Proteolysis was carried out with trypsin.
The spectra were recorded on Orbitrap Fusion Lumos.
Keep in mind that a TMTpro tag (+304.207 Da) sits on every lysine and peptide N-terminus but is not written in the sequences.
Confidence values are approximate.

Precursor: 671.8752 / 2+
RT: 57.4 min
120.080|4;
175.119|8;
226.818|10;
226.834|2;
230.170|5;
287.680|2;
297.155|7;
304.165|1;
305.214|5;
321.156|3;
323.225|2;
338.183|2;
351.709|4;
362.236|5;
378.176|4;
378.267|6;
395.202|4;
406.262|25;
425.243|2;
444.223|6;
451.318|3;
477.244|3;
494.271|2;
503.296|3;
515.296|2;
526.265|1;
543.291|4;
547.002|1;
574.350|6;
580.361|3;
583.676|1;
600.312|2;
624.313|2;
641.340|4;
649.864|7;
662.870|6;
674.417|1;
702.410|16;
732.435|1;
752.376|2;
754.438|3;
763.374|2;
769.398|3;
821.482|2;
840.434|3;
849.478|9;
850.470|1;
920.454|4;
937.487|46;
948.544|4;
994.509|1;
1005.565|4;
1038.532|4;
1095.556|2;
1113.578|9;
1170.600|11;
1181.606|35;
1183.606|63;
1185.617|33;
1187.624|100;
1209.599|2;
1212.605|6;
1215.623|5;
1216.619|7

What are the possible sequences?
TPAQFVGYR (confident, 99%)

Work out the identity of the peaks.
937.487: y8, 406.262: b1, 702.410: b4, 849.478: b5, 175.119: y1, 297.155: int(PAQ), 444.223: int(PAQF), 662.870: precursor-H2O²⁺, 574.350: b3, 378.267: a1, 305.214: cleaved tag, 543.291: int(PAQFV), 948.544: b6, 920.454: y8-NH3, 641.340: y5, 395.202: y3, 1005.565: b7, 120.080: immonium F, 378.176: y3-NH3, 769.398: y6, 840.434: y7, 477.244: y4-NH3, 321.156: y2-NH3, 494.271: y4, 821.482: a5, 600.312: int(PAQFVG), 624.313: y5-NH3, 338.183: y2, 752.376: y6-NH3, 674.417: a4, 304.165: int(FVG)

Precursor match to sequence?
The m/z should be 671.8756 in theory, so the error is -0.5 ppm.

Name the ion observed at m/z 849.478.
m/z 849.478 is identified as b5, representing the first 5 residues (TPAQF), charge 1+.